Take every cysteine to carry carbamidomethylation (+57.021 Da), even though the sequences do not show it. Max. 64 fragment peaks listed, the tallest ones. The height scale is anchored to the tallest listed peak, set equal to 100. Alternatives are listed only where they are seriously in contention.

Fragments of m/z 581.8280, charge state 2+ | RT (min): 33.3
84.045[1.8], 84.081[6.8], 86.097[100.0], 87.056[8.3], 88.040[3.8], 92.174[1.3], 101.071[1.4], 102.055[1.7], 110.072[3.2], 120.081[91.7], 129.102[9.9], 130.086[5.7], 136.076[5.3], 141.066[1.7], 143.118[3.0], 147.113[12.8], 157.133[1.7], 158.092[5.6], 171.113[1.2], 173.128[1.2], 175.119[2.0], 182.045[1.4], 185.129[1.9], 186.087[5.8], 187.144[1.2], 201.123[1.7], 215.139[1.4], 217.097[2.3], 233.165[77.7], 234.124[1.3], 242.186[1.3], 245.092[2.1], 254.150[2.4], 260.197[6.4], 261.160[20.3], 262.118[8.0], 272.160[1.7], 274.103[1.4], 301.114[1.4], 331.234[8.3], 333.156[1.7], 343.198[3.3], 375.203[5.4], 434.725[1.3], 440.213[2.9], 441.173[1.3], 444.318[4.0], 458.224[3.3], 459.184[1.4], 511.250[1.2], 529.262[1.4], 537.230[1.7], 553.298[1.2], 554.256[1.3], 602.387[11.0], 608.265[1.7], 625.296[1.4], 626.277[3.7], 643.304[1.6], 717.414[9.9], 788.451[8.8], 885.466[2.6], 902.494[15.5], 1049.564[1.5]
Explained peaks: 147.113 = y1 +K; 260.197 = y2 +I; 331.234 = y3 +A; 444.318 = y4 +L; 602.387 = y6 +GT; 717.414 = y7 +D; 788.451 = y8 +A; 902.494 = y9 +N; 1049.564 = y10 +F; 261.160 = b2 +LF; 375.203 = b3 +N; 129.102 = y1-H2O; 130.086 = y1-NH3; 242.186 = y2-H2O; 885.466 = y9-NH3; 233.165 = a2; 157.133 = internal LA-CO; 158.092 = internal NA-CO; 185.129 = internal LA; 186.087 = internal NA; 187.144 = internal TL-CO; 215.139 = internal TL; 234.124 = internal FN-CO; 254.150 = internal GTL-H2O; 262.118 = internal FN; 272.160 = internal GTL; 274.103 = internal DGT; 301.114 = internal NAD; 333.156 = internal FNA; 343.198 = internal GTLA; 84.081 = Imm-K-NH3; 86.097 = Imm-L/I; 87.056 = Imm-N; 88.040 = Imm-D; 120.081 = Imm-F
Proposed sequence: LFNADGTLAIK
Conf.: near certain, 99%
Close rivals: none found
Mods: none; Monoisotopic mass: 1161.6394 Da; Intensity explained: 89%; Cleavages seen: 9 of 10; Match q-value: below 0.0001; Protein: Na(+)-translocating NADH-quinone reductase subunit C (nqrC, B6EIC5); Position in protein: 193-203; Observed mass: 1161.641 Da; Residues whose order the peaks leave open: G6-T7

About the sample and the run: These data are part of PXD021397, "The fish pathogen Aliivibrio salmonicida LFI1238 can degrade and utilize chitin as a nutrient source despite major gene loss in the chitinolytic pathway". This sample is of Aliivibrio salmonicida LFI1238 origin. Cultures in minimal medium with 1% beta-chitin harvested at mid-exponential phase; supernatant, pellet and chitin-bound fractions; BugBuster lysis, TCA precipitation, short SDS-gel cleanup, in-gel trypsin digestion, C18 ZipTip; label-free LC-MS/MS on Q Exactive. Digestion of the proteins employed trypsin. Measured on Q Exactive (HCD).